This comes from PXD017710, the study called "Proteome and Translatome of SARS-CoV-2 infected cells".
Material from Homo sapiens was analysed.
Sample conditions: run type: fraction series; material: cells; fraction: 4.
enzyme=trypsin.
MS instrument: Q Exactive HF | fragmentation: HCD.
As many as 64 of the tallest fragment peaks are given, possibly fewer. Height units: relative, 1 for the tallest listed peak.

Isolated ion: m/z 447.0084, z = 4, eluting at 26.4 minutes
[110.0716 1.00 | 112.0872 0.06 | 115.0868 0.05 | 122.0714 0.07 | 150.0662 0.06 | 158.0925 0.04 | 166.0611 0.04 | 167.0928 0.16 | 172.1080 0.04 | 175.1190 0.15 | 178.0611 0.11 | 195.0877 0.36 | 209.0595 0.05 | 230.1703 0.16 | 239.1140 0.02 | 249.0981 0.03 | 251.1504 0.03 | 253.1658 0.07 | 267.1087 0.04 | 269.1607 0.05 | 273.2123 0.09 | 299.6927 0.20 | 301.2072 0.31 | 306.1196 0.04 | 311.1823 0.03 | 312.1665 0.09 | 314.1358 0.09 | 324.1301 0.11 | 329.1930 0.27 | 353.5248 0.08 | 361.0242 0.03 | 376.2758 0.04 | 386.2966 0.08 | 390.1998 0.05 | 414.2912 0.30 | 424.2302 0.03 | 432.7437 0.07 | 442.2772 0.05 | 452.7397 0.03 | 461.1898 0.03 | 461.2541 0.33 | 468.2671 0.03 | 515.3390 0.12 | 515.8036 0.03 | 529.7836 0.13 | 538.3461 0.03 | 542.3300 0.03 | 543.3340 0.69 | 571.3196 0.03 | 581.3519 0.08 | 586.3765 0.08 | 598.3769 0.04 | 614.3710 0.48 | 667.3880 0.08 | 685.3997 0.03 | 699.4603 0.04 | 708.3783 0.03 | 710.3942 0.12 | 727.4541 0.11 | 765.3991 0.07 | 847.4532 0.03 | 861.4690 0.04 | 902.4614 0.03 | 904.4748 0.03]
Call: [TMT6plex]-AIEALHGHELRPGR
Probability correct: 99%
Precursor error: +2.0 ppm; Intensity explained: 84%; Cleavages seen: 10 of 13; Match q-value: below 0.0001; Species: Homo sapiens; Neutral mass: 1784.004 Da; Residues the ladder does not order: H8-E9, L10-R11, P12-G13
Marked peaks:
[110.0716 1.00 (immonium H) | 112.0872 0.06 (immonium R-NH3) | 115.0868 0.05 (?) | 122.0714 0.07 (?) | 150.0662 0.06 (?) | 158.0925 0.04 (y(1)-NH3) | 166.0611 0.04 (?) | 167.0928 0.16 (int. HG-CO) | 172.1080 0.04 (?) | 175.1190 0.15 (y(1)) | 178.0611 0.11 (?) | 195.0877 0.36 (int. HG) | 209.0595 0.05 (?) | 230.1703 0.16 (tag ion) | 239.1140 0.02 (int. HE-CO) | 249.0981 0.03 (int. HE-H2O) | 251.1504 0.03 (int. LH) | 253.1658 0.07 (?) | 267.1087 0.04 (int. HE) | 269.1607 0.05 (?) | 273.2123 0.09 (a(1)) | 299.6927 0.20 (y(5)^2) | 301.2072 0.31 (b(1)) | 306.1196 0.04 (int. GHE-H2O) | 311.1823 0.03 (y(3)-H2O) | 312.1665 0.09 (y(3)-NH3) | 314.1358 0.09 (?) | 324.1301 0.11 (int. GHE) | 329.1930 0.27 (y(3)) | 353.5248 0.08 (y(9)^3) | 361.0242 0.03 (?) | 376.2758 0.04 (?) | 386.2966 0.08 (a(2)) | 390.1998 0.05 (?) | 414.2912 0.30 (b(2)) | 424.2302 0.03 (y(7)-NH3^2) | 432.7437 0.07 (y(7)^2) | 442.2772 0.05 (?) | 452.7397 0.03 (y(8)-NH3^2) | 461.1898 0.03 (int. HGHE) | 461.2541 0.33 (y(8)^2) | 468.2671 0.03 (y(4)-NH3) | 515.3390 0.12 (a(3)) | 515.8036 0.03 (?) | 529.7836 0.13 (y(9)^2) | 538.3461 0.03 (?) | 542.3300 0.03 (?) | 543.3340 0.69 (b(3)) | 571.3196 0.03 (?) | 581.3519 0.08 (y(5)-NH3) | 586.3765 0.08 (a(4)) | 598.3769 0.04 (y(5)) | 614.3710 0.48 (b(4)) | 667.3880 0.08 (?) | 685.3997 0.03 (?) | 699.4603 0.04 (a(5)) | 708.3783 0.03 (?) | 710.3942 0.12 (y(6)-NH3) | 727.4541 0.11 (b(5)) | 765.3991 0.07 (?) | 847.4532 0.03 (y(7)-NH3) | 861.4690 0.04 (?) | 902.4614 0.03 (?) | 904.4748 0.03 (y(8)-NH3)]